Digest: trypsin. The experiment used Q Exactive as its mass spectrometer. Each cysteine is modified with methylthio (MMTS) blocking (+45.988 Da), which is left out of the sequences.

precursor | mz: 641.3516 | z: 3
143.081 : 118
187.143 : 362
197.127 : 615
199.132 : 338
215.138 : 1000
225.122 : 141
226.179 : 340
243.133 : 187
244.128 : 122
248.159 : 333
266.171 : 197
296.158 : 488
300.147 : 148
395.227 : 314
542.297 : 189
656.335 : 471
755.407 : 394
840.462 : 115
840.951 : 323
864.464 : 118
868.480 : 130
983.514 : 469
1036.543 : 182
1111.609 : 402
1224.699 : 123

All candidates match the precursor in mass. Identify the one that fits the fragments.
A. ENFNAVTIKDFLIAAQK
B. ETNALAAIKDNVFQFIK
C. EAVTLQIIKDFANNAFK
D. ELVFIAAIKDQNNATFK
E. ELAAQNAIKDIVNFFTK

Final answer: E, ELAAQNAIKDIVNFFTK.

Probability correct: 99%
Peak identities: 143.081 (int(AA)); 215.138 (a2); 225.122 (b2-H2O); 243.133 (b2); 244.128 (int(KD)); 248.159 (y2); 296.158 (b3-H2O); 395.227 (y3); 542.297 (y4); 656.335 (y5); 755.407 (y6); 840.462 (y15²⁺); 868.480 (y7); 983.514 (y8); 1036.543 (b10-H2O); 1111.609 (y9); 1224.699 (y10)